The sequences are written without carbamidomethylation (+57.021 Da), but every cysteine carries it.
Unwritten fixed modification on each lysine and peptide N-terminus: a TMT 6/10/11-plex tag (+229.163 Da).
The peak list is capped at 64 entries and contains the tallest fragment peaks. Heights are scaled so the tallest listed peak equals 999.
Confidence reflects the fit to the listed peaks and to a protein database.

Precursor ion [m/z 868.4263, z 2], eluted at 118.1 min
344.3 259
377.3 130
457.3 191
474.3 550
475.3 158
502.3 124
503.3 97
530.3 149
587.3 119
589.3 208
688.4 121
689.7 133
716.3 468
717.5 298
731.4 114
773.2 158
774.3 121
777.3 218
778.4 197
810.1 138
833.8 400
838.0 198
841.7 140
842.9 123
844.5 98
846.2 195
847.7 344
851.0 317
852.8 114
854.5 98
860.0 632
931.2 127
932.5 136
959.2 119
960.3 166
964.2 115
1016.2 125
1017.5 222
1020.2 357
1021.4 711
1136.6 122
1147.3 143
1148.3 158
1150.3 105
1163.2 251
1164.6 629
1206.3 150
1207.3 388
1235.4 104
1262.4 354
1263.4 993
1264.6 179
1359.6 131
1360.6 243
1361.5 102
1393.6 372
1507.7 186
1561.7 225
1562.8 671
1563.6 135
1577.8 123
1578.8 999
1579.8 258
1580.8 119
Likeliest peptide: NWGEGWGFVPSDR (prob. 99%)
Modified residues: only the fixed ones; Calculated mass: 1734.8317 Da; Precursor error: +3.6 ppm; Explained intensity: 23%; Backbone bonds with an ion: 9 of 12; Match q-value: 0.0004; Protein match: Pancreatic alpha-amylase (AMY2A, P04746); Position in protein: 294-306; Organism: Homo sapiens; Order not fixed by the main ion series: G7-V9, S11-D12
Peak assignments:
377.3	y3
474.3	y4
777.3	y7
1020.2	y9
1206.3	y11
344.3	b1
530.3	b2
587.3	b3
716.3	b4
773.2	b5
1262.4	b9
1359.6	b10
1561.7	b12
502.3	a2
688.4	a4
475.3	y4 13C

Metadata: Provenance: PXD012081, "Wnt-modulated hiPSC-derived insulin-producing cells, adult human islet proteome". The sample comes from Homo sapiens. Sample conditions: run type: fraction series; material: hiPSC-derived pancreatic endocrine cells and adult pancreatic islets (mixed in TMT pool); extract: basic pH reversed-phase peptide fraction. The peptides result from digestion with trypsin. Setup: Orbitrap Fusion, CID. The fragment scans are low resolution (about ±0.5 m/z).